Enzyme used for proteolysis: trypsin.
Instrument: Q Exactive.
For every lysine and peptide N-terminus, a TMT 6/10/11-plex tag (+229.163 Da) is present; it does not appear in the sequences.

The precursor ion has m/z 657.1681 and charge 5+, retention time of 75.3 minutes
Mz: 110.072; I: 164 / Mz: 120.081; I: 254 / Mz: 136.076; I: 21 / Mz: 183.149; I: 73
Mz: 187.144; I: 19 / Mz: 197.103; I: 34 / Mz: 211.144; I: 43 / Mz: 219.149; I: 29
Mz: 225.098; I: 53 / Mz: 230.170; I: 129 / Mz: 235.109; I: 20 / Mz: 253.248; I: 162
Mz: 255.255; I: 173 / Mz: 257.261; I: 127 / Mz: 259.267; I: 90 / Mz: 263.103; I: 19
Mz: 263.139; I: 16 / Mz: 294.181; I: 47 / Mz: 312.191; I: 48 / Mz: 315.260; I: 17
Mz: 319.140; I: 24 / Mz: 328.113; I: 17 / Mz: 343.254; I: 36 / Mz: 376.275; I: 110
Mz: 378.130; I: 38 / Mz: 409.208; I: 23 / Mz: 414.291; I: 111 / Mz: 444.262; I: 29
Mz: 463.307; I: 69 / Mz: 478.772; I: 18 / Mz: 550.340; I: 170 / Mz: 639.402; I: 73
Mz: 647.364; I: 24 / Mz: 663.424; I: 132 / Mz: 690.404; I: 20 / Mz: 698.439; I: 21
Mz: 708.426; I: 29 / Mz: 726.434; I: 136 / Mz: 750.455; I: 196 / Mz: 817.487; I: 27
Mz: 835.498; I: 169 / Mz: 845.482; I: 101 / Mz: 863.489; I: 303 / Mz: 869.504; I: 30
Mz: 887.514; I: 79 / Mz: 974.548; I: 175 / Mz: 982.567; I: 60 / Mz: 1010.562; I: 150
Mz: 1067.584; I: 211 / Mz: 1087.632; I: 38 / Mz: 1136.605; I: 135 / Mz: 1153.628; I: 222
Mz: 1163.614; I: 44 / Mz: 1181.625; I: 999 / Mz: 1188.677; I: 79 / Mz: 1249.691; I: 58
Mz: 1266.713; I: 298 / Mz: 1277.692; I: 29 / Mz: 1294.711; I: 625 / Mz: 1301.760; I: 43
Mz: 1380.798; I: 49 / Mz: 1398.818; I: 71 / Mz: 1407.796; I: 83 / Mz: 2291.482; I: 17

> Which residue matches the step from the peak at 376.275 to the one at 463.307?
The residue mass of serine (S) is 87.032, which matches the gap of 87.032.

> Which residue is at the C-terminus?
Lysine, written K.

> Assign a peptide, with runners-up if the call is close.
LAPQSHFGNIIVFDDPITLSHSLSSK
Confidence: 99%
Close rivals: none in contention

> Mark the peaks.
1181.625 is b9; 1294.711 is b10; 863.489 is b6; 1266.713 is a10; 120.081 is Imm-F; 1153.628 is a9; 1067.584 is b8; 750.455 is y5; 974.548 is y7; 550.340 is y3; 835.498 is a6; 110.072 is Imm-H; 1010.562 is b7; 726.434 is b5; 663.424 is y4; 230.170 is cleaved tag; 414.291 is b2; 376.275 is y1; 845.482 is b6-H2O; 1407.796 is b11; 887.514 is y6; 1188.677 is y9; 639.402 is b4; 183.149 is internal PI-CO; 1398.818 is y11; 463.307 is y2; 982.567 is a7; 225.098 is internal SH; 1380.798 is y11-H2O; 312.191 is internal PIT; 294.181 is internal PIT-H2O; 1163.614 is b9-H2O; 1301.760 is y10; 211.144 is internal PI; 1087.632 is y8; 378.130 is internal FDD; 343.254 is b1; 197.103 is internal SH-CO; 869.504 is y6-H2O; 708.426 is b5-H2O; 1277.692 is b10-NH3; 444.262 is y6++; 319.140 is internal FGN; 698.439 is a5; 235.109 is internal FD-CO; 263.103 is internal FD; 478.772 is y7-H2O++; 328.113 is internal DDP; 315.260 is a1